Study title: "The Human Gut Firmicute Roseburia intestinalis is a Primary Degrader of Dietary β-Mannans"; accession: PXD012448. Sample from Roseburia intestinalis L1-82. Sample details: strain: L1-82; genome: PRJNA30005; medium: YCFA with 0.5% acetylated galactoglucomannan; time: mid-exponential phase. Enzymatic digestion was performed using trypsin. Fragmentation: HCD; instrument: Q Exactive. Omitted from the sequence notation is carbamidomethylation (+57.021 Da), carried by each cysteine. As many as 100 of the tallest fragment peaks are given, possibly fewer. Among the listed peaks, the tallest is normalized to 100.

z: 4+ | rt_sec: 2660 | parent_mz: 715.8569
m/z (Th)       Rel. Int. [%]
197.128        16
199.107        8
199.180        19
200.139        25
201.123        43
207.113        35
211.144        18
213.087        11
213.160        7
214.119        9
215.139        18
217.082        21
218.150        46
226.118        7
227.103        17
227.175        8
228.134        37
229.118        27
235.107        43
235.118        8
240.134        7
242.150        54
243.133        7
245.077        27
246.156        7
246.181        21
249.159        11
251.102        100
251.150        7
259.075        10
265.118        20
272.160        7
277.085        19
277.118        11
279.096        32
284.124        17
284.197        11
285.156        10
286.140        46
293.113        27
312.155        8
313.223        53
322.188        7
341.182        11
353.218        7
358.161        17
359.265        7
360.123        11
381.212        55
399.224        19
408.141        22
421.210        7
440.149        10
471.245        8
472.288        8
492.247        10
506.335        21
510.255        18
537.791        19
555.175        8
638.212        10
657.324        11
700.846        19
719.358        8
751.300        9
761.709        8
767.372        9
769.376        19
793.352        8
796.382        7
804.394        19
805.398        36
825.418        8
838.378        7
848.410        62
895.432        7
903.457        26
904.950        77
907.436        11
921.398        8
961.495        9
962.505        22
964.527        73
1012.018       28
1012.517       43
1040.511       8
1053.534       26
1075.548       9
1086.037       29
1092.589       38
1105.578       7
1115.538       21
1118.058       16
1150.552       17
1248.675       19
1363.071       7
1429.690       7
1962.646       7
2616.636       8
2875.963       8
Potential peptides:
* LGIDYEM[Oxidation]TIISAHREPDVFFEYAK (prob. 0.99)
Modifications: oxidation on M7; Error: +6.8 ppm; Matched intensity: 34%; Protein: N5-carboxyaminoimidazole ribonucleotide mutase (purE, C7G6K0); Residues whose order the peaks leave open: L1-I3, Y5-M7, S11-A12, R14-E15, P16-D17, A23-K24
Fragment assignments:
200.139 → y2-H2O
201.123 → y2-NH3
218.150 → y2
272.160 → internal-ISA
284.197 → b3
286.140 → internal-GID
312.155 → internal-PDV
381.212 → y3
399.224 → b4
408.141 → internal-DYE
440.149 → internal-YEM[Oxidation]
492.247 → y4-H2O
510.255 → y4
555.175 → internal-DYEM[Oxidation]
657.324 → y5
700.846 → y11++
769.376 → y12++
796.382 → y13-NH3++
804.394 → y6
848.410 → y14++
903.457 → y7
904.950 → y15++
921.398 → b8-H2O
961.495 → y16++
1012.018 → y17++
1012.517 → y17++ M+1
1115.538 → y9